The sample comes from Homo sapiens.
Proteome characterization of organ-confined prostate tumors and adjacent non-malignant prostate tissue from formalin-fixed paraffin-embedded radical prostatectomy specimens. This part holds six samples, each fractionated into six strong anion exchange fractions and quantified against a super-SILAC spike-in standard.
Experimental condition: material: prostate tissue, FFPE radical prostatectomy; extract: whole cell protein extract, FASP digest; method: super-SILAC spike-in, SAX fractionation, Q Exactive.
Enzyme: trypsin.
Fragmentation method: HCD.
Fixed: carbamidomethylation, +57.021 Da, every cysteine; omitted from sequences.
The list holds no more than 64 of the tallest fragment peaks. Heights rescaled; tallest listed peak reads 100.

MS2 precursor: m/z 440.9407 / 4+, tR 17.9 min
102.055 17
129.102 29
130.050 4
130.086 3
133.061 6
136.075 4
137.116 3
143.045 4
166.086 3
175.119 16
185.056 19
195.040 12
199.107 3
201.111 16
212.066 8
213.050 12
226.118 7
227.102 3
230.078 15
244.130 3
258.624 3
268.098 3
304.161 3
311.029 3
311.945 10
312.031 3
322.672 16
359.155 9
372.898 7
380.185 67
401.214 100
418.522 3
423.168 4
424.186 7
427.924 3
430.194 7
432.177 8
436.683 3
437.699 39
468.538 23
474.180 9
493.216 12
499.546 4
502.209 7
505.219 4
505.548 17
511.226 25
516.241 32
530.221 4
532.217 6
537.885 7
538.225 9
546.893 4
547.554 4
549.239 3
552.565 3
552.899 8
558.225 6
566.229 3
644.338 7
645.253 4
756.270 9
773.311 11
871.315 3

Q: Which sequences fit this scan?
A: {"DNQDREEN(+0.98)DKDPER": "high, 95%"}

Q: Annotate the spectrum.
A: y(1) +R at 175.119; y(2) +E at 304.161; y(3) +P at 401.214; y(3)(2+) at 201.111; y(4) +D at 516.241; y(4)(2+) at 258.624; y(5) +K at 644.338; y(5)(2+) at 322.672; y(6)(2+) +D at 380.185; y(7)(2+) +N(+0.98) at 437.699; y(10)(3+) +REE at 430.194; y(11)(3+) +D at 468.538; y(12)(3+) +Q at 511.226; y(13)(3+) +N at 549.239; b(2) +DN at 230.078; y(8)-H2O(2+) at 493.216; y(9)-NH3(2+) at 558.225; b(2)-H2O at 212.066; b(2)-NH3 at 213.050; parent-NH3(4+) at 436.683; int PE-CO at 199.107; int PE at 227.102; int DK at 244.130; int N(+0.98)DK at 359.155; int N(+0.98)DKD at 474.180; int DREE at 530.221; Imm-E at 102.055

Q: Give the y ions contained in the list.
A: y1, y2, y3, y4, y5, y6, y7, y10, y11, y12 and y13.

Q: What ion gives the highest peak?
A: The signal at m/z 401.214 corresponds to y(3), namely the last 3 residues (PER), charge 1+.

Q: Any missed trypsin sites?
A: 2, C-terminal to R5 and K10.